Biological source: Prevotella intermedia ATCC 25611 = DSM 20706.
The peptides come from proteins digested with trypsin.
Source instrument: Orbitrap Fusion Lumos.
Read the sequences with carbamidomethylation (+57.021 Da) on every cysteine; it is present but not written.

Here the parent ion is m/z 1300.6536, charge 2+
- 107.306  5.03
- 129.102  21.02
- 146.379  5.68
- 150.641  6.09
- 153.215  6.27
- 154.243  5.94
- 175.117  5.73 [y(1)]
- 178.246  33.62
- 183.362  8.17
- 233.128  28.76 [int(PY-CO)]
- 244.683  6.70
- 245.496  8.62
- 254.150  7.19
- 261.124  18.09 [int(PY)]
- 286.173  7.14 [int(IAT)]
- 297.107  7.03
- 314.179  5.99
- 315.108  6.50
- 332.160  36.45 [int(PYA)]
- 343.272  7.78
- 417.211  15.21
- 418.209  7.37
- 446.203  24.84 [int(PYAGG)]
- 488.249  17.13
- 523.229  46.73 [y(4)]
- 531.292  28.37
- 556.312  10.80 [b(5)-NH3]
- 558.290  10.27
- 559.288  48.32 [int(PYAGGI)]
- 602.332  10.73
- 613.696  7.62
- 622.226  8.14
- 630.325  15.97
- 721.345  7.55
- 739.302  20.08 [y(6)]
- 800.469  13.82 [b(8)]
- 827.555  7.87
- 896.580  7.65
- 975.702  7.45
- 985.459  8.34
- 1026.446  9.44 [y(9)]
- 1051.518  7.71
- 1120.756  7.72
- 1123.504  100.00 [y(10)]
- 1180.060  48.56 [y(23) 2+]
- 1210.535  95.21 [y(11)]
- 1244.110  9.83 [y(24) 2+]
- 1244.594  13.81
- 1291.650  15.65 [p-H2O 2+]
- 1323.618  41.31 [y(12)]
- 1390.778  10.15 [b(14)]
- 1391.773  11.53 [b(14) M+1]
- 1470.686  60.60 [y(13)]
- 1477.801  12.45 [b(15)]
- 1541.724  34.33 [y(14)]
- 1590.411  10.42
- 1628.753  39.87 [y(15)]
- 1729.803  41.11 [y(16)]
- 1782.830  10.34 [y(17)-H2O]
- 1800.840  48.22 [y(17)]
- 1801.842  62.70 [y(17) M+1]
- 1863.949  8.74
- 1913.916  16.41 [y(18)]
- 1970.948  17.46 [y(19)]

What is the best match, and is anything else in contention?
LKPYAGGIATSAFLSPSSITDCTSR
Confidence in the match: 0.99
Alternative assignments: none close